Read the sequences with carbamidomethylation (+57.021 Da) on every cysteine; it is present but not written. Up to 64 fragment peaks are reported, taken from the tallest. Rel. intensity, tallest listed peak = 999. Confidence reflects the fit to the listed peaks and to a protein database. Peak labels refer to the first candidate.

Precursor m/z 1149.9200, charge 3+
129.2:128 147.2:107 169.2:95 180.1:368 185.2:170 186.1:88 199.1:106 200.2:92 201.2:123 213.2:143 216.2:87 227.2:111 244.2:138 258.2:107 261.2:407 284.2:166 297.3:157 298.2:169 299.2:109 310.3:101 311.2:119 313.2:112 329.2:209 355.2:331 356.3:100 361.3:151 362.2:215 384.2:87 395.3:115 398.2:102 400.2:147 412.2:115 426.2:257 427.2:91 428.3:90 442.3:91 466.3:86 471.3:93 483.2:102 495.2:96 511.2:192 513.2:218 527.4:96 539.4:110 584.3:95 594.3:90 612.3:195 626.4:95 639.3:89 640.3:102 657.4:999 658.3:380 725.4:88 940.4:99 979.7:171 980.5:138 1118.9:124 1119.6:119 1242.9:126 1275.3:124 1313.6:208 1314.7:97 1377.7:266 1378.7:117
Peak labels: 147.2 [y1 +K], 361.3 [y3 +TL], 657.4 [y6 +PAQ], 329.2 [y6++], 261.2 [b2 +IM(ox)], 362.2 [b3 +T], 129.2 [y1-H2O], 471.3 [y4-H2O], 639.3 [y6-H2O], 640.3 [y6-NH3], 940.4 [y9-H2O], 658.3 [y6 13C]
Ranked matches: {"IM(ox)TPEQALSAGVDYM(ox)VIGRPVTQSVDPAQTLK": "60%"}

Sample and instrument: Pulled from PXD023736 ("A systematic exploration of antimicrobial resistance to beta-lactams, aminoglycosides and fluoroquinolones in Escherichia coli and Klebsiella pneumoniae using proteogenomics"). Taxonomy: Escherichia coli. The digest was prepared with trypsin. Instrument used: Orbitrap Fusion Lumos. Fragmentation used: HCD. Fragment tolerance: 0.5 m/z.